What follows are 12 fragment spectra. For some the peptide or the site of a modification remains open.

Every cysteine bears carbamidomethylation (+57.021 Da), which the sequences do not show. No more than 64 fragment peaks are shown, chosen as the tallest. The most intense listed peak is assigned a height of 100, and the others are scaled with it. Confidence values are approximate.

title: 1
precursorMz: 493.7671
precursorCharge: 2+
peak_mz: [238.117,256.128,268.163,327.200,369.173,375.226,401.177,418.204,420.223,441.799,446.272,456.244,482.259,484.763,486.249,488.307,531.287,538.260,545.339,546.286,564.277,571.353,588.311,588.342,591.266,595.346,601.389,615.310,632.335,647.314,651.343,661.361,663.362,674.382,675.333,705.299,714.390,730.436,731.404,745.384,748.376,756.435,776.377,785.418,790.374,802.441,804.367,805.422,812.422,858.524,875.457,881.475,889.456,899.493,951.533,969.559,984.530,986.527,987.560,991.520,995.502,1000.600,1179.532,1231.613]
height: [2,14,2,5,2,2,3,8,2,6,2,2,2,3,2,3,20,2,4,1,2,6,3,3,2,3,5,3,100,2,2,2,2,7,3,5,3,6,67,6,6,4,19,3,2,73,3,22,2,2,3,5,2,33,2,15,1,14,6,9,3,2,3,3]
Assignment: SPAVTLNER (confidence 0.99)
Mods: none
Bonds covered: 6 of 8
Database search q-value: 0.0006
Measured neutral mass: 985.520 Da
Order not fixed by the main ion series: N7-R9
Fragment matches: 238.117 = b3-H2O; 256.128 = b3; 268.163 = internal PAV; 401.177 = y3-NH3; 418.204 = y3; 456.244 = b5; 484.763 = p-H2O++; 531.287 = y4; 615.310 = y5-NH3; 632.335 = y5; 731.404 = y6; 785.418 = y7-NH3; 802.441 = y7; 881.475 = y8-H2O; 899.493 = y8; 986.527 = p

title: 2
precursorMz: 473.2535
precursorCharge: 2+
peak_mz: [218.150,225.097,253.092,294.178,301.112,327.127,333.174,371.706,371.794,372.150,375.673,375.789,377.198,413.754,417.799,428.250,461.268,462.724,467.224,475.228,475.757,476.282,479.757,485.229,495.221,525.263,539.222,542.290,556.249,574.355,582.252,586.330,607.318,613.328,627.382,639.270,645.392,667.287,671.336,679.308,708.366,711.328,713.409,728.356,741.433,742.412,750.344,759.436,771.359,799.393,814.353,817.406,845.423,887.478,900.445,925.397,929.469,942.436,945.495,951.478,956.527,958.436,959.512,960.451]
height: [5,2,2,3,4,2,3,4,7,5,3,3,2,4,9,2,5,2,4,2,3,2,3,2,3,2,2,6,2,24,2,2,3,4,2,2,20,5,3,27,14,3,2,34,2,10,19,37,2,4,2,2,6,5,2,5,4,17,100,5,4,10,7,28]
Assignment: GENALKDAK (confidence 0.99)
Mods: none
Bonds covered: 7 of 8
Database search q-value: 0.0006
Measured neutral mass: 944.492 Da
Order not fixed by the main ion series: G1-E2
Fragment matches: 218.150 = y2; 301.112 = b3; 333.174 = y3; 371.706 = y7-NH3++; 372.150 = b4; 428.250 = internal ALKD; 461.268 = y4; 467.224 = b5-H2O; 485.229 = b5; 574.355 = y5; 613.328 = b6; 627.382 = y6-H2O; 645.392 = y6; 711.328 = b7-NH3; 728.356 = b7; 742.412 = y7-NH3; 759.436 = y7; 799.393 = b8; 945.495 = p

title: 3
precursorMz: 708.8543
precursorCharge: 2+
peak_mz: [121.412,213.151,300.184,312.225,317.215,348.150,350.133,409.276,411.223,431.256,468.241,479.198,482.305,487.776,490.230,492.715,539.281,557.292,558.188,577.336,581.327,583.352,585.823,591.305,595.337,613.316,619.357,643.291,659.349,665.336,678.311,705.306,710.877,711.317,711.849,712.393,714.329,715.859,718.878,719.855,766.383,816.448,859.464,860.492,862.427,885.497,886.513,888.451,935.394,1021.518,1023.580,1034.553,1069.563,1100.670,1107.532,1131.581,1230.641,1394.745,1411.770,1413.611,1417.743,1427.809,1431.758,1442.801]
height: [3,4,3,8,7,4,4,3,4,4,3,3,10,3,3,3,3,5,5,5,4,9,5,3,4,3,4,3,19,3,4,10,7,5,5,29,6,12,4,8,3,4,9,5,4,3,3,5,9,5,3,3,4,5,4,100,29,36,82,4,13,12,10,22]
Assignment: AFEEDIETPPIR (confidence 0.90)
Mods: none
Bonds covered: 4 of 11
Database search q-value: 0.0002
Measured neutral mass: 1415.694 Da
Order not fixed by the main ion series: A1-E3, E4-I6, P9-R12
Fragment matches: 348.150 = b3; 482.305 = y4; 583.352 = y5; 705.306 = b6; 712.393 = y6; 935.394 = b8

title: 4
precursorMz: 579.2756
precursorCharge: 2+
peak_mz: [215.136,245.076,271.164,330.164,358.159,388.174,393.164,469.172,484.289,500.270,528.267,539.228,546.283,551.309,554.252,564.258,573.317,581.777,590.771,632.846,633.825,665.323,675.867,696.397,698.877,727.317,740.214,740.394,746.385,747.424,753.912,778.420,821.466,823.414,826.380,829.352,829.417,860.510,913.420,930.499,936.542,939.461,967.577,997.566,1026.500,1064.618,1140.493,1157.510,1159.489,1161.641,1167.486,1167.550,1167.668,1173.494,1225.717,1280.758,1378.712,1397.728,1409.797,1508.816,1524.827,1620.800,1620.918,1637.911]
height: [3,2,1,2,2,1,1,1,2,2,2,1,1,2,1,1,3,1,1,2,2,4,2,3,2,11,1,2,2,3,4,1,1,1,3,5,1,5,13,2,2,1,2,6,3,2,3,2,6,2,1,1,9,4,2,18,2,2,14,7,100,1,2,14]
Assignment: MLSVFSTCGR (confidence 0.90)
Mods: only the fixed ones
Bonds covered: 5 of 9
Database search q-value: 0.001
Measured neutral mass: 1156.537 Da
Order not fixed by the main ion series: F5-S6, T7-R10
Fragment matches: 665.323 = b6; 727.317 = y6; 826.380 = y7; 913.420 = y8; 1026.500 = y9

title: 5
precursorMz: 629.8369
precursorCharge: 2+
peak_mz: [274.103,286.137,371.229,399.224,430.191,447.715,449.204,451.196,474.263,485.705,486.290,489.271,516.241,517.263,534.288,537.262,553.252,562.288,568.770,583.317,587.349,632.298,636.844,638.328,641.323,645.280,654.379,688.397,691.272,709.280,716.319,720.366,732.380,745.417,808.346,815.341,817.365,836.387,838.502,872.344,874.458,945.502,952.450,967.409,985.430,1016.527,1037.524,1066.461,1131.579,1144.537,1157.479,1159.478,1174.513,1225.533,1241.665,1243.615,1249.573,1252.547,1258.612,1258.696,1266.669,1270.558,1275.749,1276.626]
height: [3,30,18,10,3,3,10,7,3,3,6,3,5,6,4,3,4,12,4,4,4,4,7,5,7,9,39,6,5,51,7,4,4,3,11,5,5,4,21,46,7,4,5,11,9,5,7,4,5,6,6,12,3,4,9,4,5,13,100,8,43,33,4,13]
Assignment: ELAEQTLNNVK (confidence 0.90)
Mods: none
Bonds covered: 5 of 10
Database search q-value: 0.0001
Measured neutral mass: 1257.659 Da
Order not fixed by the main ion series: E1-L2, E4-Q5, N8-K11
Fragment matches: 474.263 = y4; 553.252 = b5-H2O; 587.349 = y5; 688.397 = y6; 945.502 = y8; 1016.527 = y9

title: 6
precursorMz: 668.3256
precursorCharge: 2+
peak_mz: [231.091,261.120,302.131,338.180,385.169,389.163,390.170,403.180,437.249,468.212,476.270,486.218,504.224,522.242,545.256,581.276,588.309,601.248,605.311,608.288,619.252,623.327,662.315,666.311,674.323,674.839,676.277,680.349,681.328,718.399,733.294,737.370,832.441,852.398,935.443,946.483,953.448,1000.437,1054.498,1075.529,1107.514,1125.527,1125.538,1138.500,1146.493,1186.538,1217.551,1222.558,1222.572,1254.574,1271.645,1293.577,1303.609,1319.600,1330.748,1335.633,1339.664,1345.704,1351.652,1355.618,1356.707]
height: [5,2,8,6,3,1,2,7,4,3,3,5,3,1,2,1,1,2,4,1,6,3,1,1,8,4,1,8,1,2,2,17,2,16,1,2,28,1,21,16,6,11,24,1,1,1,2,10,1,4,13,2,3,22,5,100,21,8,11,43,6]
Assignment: IM[Oxidation]ENNLESELK (confidence 0.90)
Mods: oxidation on M2
Bonds covered: 7 of 10
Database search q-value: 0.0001
Measured neutral mass: 1334.637 Da
Order not fixed by the main ion series: S8-K11
Fragment matches: 390.170 = b3; 476.270 = y4; 605.311 = y5; 718.399 = y6; 832.441 = y7; 946.483 = y8; 1075.529 = y9; 1125.538 = b10-CH4SO; 1222.558 = y10

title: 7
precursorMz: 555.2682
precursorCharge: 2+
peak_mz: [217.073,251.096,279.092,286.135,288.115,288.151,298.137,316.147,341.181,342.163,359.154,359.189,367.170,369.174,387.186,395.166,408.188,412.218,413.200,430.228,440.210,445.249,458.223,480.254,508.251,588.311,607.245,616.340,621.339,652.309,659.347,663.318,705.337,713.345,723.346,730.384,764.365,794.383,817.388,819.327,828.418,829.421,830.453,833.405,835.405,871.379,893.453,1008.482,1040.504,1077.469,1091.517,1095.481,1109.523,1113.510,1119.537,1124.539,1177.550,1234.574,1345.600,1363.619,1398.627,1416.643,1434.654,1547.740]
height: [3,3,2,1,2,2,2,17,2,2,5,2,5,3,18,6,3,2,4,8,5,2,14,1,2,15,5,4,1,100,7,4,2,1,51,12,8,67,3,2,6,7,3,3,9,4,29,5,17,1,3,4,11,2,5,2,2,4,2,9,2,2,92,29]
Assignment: TDVAAPFGGM[Oxidation]K (confidence 0.99)
Mods: oxidation on M10
Bonds covered: 6 of 10
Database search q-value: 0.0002
Measured neutral mass: 1108.522 Da
Order not fixed by the main ion series: P6-F7, G8-K11
Fragment matches: 288.151 = a3; 298.137 = b3-H2O; 316.147 = b3; 359.189 = a4; 369.174 = b4-H2O; 387.186 = b4; 408.188 = y4; 430.228 = a5; 440.210 = b5-H2O; 458.223 = b5; 588.311 = y6-CH4SO; 652.309 = y6; 659.347 = y7-CH4SO; 723.346 = y7; 730.384 = y8-CH4SO; 794.383 = y8; 893.453 = y9; 1008.482 = y10; 1109.523 = p

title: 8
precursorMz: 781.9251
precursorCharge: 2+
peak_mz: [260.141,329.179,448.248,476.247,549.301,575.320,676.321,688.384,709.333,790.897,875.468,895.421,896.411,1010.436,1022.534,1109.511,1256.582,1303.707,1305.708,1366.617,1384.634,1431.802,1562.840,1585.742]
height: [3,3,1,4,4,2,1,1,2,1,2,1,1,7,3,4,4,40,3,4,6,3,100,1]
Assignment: MKPALFNVLCEIK (confidence 0.90)
Mods: only the fixed ones
Bonds covered: 4 of 12
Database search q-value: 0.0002
Measured neutral mass: 1561.836 Da
Order not fixed by the main ion series: P3-L5, N7-K13
Fragment matches: 260.141 = b2; 688.384 = b6; 875.468 = y7; 1022.534 = y8; 1303.707 = y11; 1431.802 = y12; 1562.840 = p

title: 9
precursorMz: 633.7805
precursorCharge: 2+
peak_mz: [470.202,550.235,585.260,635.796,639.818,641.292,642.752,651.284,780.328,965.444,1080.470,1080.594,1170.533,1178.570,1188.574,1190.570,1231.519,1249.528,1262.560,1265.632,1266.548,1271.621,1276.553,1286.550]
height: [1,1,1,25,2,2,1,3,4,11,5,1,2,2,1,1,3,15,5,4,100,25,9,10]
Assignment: WDGKETNCTR (confidence 0.90)
Mods: only the fixed ones
Bonds covered: 5 of 9
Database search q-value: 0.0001
Measured neutral mass: 1265.546 Da
Order not fixed by the main ion series: G3-K4, N7-R10
Fragment matches: 470.202 = b4-NH3; 550.235 = y4; 651.284 = y5; 780.328 = y6; 965.444 = y8; 1080.470 = y9; 1266.548 = p

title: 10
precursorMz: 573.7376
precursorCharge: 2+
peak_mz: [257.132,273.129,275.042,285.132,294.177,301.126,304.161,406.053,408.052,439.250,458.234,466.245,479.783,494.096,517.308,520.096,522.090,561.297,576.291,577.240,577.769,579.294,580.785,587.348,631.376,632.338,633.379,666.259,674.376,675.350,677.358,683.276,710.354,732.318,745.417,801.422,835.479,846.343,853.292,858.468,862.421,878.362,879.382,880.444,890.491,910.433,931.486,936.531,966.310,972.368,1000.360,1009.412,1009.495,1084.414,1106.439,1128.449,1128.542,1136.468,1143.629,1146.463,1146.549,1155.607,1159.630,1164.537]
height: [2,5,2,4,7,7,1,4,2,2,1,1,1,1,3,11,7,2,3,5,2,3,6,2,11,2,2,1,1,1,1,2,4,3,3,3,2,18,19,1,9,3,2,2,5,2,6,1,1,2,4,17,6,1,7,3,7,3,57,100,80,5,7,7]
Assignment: HYYNCDFK (confidence 0.90)
Mods: only the fixed ones
Bonds covered: 5 of 7
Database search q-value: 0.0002
Measured neutral mass: 1145.461 Da
Order not fixed by the main ion series: N4-D6
Fragment matches: 294.177 = y2; 301.126 = b2; 666.259 = y5-NH3; 683.276 = y5; 846.343 = y6; 853.292 = b6; 972.368 = a7; 1000.360 = b7; 1009.412 = y7; 1146.463 = p

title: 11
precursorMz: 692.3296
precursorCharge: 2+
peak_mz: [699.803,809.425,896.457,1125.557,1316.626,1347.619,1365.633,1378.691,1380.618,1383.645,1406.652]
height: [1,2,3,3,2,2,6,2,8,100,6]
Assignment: EESAASGGAAYSKR (confidence 0.60)
Measured neutral mass: 1382.645 Da
Fragment matches: 809.425 = y8; 896.457 = y9; 1125.557 = y12; 1383.645 = p

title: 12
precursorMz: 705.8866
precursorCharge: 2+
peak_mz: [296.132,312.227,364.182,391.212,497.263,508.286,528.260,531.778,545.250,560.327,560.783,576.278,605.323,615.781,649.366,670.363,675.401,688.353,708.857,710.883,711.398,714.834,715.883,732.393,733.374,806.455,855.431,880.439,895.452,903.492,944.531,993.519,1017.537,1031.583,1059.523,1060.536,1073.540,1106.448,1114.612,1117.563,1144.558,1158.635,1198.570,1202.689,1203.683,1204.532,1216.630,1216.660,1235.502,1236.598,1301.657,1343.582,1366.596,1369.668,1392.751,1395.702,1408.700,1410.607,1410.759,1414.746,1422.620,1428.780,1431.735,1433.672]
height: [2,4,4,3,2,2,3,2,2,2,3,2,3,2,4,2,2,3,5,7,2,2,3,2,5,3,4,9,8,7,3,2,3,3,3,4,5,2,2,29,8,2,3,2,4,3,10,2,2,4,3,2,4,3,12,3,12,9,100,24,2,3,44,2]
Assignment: AHSLVNALIETSR (confidence 0.90)
Mods: none
Bonds covered: 5 of 12
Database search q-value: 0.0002
Measured neutral mass: 1409.759 Da
Order not fixed by the main ion series: L4-V5, N6-L8, I9-R13
Fragment matches: 296.132 = b3; 391.212 = b4-H2O; 508.286 = b5; 605.323 = y5; 670.363 = y12++; 806.455 = b8; 903.492 = y8; 1202.689 = y11; 1410.759 = p

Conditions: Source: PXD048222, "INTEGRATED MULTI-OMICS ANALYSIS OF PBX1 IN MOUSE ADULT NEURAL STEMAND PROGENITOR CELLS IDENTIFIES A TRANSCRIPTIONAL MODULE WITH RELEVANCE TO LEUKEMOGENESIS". This one is from Mus musculus. The peptides come from proteins digested with trypsin. Note that the instrument was timsTOF Pro 2. Fragment m/z values are singly charged equivalents where a charge could be assigned, and as recorded otherwise.